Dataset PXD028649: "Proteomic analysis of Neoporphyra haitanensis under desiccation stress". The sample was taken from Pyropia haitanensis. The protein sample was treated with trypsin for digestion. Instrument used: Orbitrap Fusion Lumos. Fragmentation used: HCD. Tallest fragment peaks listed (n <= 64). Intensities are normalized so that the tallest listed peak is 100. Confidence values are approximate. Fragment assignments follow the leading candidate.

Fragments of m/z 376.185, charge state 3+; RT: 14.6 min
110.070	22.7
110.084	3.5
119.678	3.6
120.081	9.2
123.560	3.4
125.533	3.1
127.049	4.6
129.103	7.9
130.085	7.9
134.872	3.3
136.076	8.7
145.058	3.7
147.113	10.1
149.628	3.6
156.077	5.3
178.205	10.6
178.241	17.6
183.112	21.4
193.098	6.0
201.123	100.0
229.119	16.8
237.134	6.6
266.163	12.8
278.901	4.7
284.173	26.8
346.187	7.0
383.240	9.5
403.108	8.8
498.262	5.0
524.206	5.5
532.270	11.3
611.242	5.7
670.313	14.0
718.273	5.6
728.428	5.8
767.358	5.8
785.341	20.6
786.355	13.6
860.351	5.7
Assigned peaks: a2 at 201.123 | y2 at 284.173 | imm H at 110.070 | y7 at 785.341 | b2 at 229.119 | y6 at 670.313 | y2-H2O at 266.163 | y1 at 147.113 | y3 at 383.240 | internal DGDD at 403.108 | y1-H2O at 129.103 | y1-NH3 at 130.085 | internal VH at 237.134 | y4 at 498.262
Top candidate: LDLDGDDVHK (99%)
Modifications: none
Chemical formula: C47H75N13O19
Monoisotopic mass: 1125.5302 Da
Matched intensity: 60%
Bond coverage: 7 of 9
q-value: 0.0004
Protein: Uncharacterized protein (I4F81_004902, A0ACC3BWU7)
Residues: 111-120
Residues whose order the peaks leave open: L1-D2, G5-D6